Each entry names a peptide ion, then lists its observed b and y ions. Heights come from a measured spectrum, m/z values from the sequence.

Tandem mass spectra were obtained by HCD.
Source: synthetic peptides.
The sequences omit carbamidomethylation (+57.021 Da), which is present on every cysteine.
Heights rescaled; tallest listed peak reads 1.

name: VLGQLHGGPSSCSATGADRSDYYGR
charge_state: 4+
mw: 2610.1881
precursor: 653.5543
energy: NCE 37
x: [175.119, 213.160, 232.140, 270.181, 395.204, 398.240, 458.717, 516.231, 551.749, 558.267, 580.260, 630.784, 666.302, 673.294, 700.964, 709.818, 738.659, 760.326, 762.426, 789.834, 800.352, 833.350, 838.047, 876.866, 916.427, 925.392, 953.903, 982.414, 1050.943, 1107.485, 1109.003]
rel_int: [0.17, 0.24, 0.05, 0.02, 0.05, 0.03, 0.31, 0.03, 0.04, 0.53, 0.21, 0.30, 0.29, 0.05, 0.41, 0.44, 0.05, 0.12, 0.05, 0.17, 0.20, 0.17, 0.07, 0.09, 0.10, 0.20, 0.27, 1.00, 0.25, 0.04, 0.03]
assignment: ["y1", "b2", "y2", "b3", "y3", "b4", "y7++", "y8++", "y9++", "y4", "y10++", "y11++", "y12++", "y5", "y20+++", "y13++", "y21+++", "y6", "b8", "y14++", "y23+++", "y15++", "y24+++", "y16++", "y7", "y17++", "y18++", "y19++", "y20++", "y21++", "b22++"]

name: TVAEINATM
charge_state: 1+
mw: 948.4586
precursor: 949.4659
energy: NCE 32
x: [201.123, 251.106, 272.160, 401.203, 514.287, 699.367]
rel_int: [0.49, 0.16, 0.52, 1.00, 0.16, 0.16]
assignment: ["b2", "y2", "b3", "b4", "b5", "b7"]

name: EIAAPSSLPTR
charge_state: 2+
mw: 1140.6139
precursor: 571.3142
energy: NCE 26
x: [175.119, 243.134, 276.167, 314.171, 373.219, 379.214, 385.208, 414.732, 450.251, 482.261, 486.303, 506.793, 569.293, 573.336, 656.325, 660.367, 757.420, 769.409, 828.457, 899.495]
rel_int: [0.01, 0.16, 0.01, 0.23, 0.16, 0.34, 0.12, 0.09, 0.01, 0.01, 0.03, 0.01, 0.01, 0.04, 0.01, 0.04, 1.00, 0.01, 0.13, 0.32]
assignment: ["y1", "b2", "y2", "b3", "y3", "y7++", "b4", "y8++", "y9++", "b5", "y4", "y10++", "b6", "y5", "b7", "y6", "y7", "b8", "y8", "y9"]